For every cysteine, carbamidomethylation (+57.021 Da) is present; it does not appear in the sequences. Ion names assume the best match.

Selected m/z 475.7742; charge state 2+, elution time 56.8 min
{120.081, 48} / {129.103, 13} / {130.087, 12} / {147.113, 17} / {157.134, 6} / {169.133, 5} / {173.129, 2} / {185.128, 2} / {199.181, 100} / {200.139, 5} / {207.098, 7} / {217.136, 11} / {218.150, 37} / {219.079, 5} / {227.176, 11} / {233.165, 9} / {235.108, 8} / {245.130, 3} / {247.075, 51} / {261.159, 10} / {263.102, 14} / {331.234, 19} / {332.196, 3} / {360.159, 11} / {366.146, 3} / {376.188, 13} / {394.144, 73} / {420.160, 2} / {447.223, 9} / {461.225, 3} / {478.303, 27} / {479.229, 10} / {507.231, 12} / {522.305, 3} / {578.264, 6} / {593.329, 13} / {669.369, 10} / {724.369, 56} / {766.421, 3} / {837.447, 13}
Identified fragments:
y1 147.113
y2 218.150
y3 331.234
y4 478.303
y5 593.329
y6 724.369
y7 837.447
b2 227.176
y1-H2O 129.103
y1-NH3 130.087
y2-H2O 200.139
a2 199.181
int. LA-CO 157.134
int. LA 185.128
int. IM-CO 217.136
int. MD-CO 219.079
int. FL-CO 233.165
int. DF-CO 235.108
int. IM 245.130
int. MD 247.075
int. FL 261.159
int. DF 263.102
int. FLA 332.196
int. IMD 360.159
int. DFL 376.188
int. MDF 394.144
int. DFLA 447.223
int. IMDF 507.231
imm F 120.081
Best candidate: LIMDFLAK
Match probability: 99%
Molecular formula: C45H75N9O11S | Calculated mass: 949.5307 Da | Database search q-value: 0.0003 | Source protein: Galactose/glucose-binding lipoprotein (mglB, S5ZXP6)

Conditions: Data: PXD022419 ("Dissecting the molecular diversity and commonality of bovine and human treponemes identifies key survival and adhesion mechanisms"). Sample details: organism: Treponema pedis; material: cell pellet. Digestion was done with trypsin. The instrument in this experiment was Q Exactive.